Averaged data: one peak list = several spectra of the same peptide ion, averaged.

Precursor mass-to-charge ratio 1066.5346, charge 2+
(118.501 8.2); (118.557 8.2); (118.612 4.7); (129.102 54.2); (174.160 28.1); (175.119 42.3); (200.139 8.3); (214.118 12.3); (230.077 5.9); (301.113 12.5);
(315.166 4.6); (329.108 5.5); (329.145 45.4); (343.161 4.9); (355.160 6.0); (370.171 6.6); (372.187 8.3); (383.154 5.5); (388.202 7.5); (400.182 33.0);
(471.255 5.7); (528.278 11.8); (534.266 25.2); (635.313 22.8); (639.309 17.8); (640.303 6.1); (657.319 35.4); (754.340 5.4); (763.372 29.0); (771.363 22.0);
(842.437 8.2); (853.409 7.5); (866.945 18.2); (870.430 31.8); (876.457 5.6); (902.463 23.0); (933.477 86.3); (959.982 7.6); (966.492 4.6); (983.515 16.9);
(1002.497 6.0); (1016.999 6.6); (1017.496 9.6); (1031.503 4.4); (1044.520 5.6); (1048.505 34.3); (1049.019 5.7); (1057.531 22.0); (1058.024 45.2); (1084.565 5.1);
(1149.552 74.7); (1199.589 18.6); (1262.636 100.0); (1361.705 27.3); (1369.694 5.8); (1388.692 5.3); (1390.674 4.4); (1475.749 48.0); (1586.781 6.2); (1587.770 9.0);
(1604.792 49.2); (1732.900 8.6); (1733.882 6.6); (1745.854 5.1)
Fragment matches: 175.119 -> y1 +R, 534.266 -> y4 +FPD, 635.313 -> y5 +T, 763.372 -> y6 +Q, 876.457 -> y7 +I, 933.477 -> y8 +G, 1048.505 -> y9 +D, 1149.552 -> y10 +T, 1262.636 -> y11 +L, 1361.705 -> y12 +V, 1475.749 -> y13 +N, 1604.792 -> y14 +E, 866.945 -> y15^2 +K, 902.463 -> y16^2 +A, 959.982 -> y17^2 +D, 1016.999 -> y18^2 +N, 214.118 -> b2 +VN, 329.145 -> b3 +D, 400.182 -> b4 +A, 528.278 -> b5 +K, 657.319 -> b6 +E, 771.363 -> b7 +N, 870.430 -> b8 +V, 983.515 -> b9 +L, 1084.565 -> b10 +T, 1199.589 -> b11 +D, 1369.694 -> b13 +GI, 1745.854 -> b16 +QTF, 370.171 -> y3-NH3, 1586.781 -> y14-H2O, 1587.770 -> y14-NH3, 383.154 -> b4-NH3, 639.309 -> b6-H2O, 754.340 -> b7-NH3, 853.409 -> b8-NH3, 966.492 -> b9-NH3, 372.187 -> a4, 842.437 -> a8, 1057.531 -> parent-H2O^2, 1058.024 -> parent-NH3^2, 200.139 -> int. AK, 230.077 -> int. ND, 301.113 -> int. NDA, 315.166 -> int. DAK, 343.161 -> int. ENV, 471.255 -> int. KENV, 640.303 -> b6-H2O isotope, 1017.496 -> y18^2 isotope
Top candidate: VNDAKENVLTDGIQTFPDR (confident, 99%)
Chemical formula: C91H146N26O33; Explained intensity: 86%; Protein: Putative glucose-6-phosphate 1-epimerase (yeaD, P39173); Location: 188-206; Residues the ladder does not order: P17-D18

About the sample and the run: In terms of species, the sample is from Escherichia coli. Fragmentation = HCD.